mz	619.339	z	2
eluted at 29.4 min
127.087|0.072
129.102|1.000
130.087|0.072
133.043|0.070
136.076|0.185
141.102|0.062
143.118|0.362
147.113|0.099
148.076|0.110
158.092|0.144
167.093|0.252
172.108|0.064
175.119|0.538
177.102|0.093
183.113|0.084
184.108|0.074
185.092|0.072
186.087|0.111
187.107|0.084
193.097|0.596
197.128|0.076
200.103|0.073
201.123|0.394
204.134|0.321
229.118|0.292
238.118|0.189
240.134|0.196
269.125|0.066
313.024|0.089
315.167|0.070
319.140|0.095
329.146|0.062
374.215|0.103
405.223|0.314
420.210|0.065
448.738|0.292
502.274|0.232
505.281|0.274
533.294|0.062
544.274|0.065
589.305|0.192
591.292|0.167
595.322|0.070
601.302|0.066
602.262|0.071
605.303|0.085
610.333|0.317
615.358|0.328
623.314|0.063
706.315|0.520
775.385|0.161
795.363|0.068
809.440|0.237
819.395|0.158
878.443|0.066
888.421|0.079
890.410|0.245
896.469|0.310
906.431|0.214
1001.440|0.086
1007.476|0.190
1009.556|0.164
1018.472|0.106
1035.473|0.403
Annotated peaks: y1 +R 175.12, y3 +AQ 374.22, y4 +Q 502.27, y5 +L 615.36, y6 +H[Carbamidomethyl] 809.44, y6^2 405.22, y7 +S 896.47, y7^2 448.74, y8 +L 1009.56, y8^2 505.28, b2 +EV 229.12, b5 +LSH[Carbamidomethyl] 623.31, y1-17 158.09, b5-18 605.30, a2 201.12, a5 595.32, precursor-18^2 610.33
Suggested sequence: EVLSH[Carbamidomethyl]LQAQR - strong, 90%
Modifications: carbamidomethylation on H5 | Explained intensity: 35% | Backbone bonds with an ion: 7 of 9 | Organism: Homo sapiens | Residues the ladder does not order: E1-V2, A8-Q9

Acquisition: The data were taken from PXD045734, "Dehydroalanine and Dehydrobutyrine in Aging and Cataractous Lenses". The sample derives from Homo sapiens. Conditions of this sample: material: lens fiber cells; extract: urea-insoluble fraction; lens region: outer nucleus. Enzyme: trypsin. Setup: Q Exactive, HCD.